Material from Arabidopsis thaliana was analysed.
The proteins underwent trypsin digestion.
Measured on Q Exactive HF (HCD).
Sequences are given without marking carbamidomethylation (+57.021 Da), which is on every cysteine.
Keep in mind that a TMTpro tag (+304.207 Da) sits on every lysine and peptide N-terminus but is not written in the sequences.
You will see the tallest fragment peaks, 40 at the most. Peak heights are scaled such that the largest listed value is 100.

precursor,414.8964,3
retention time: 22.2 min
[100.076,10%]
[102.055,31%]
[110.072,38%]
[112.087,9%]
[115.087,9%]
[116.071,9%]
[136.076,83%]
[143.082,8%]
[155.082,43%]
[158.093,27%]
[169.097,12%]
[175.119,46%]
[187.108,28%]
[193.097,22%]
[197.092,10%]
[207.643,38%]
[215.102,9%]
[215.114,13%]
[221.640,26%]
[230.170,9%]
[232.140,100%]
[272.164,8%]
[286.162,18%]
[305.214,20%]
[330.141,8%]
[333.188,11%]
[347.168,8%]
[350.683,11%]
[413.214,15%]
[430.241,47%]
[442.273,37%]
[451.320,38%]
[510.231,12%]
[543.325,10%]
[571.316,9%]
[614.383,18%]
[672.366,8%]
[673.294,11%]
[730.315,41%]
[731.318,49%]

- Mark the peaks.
  175.119 -> y1+ +R, 333.188 -> y3+ +GT, 430.241 -> y4+ +P, 543.325 -> y5+ +L, 272.164 -> y5++, 672.366 -> y6+ +E, 442.273 -> b1+ +H, 221.640 -> b1++, 571.316 -> b2+ +E, 286.162 -> b2++, 350.683 -> b3++ +E, 158.093 -> y1-NH3+, 413.214 -> y4-NH3+, 102.055 -> immonium E, 110.072 -> immonium H, 112.087 -> immonium R-NH3, 305.214 -> cleaved tag

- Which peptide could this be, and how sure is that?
  HEELPGTR
Match confidence: 0.98
Other possibilities: none found

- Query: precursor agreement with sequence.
  We calculate m/z 414.8969, so the error is -1.2 ppm.

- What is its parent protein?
  Dynamin-related protein 3B (DRP3B, Q8LFT2), residues 759 to 766 (not unique: other genes encoding it, 3).

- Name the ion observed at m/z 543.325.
  The peak at m/z 543.325 is the ion y5+, which here means the last 5 residues (LPGTR), charge 1+.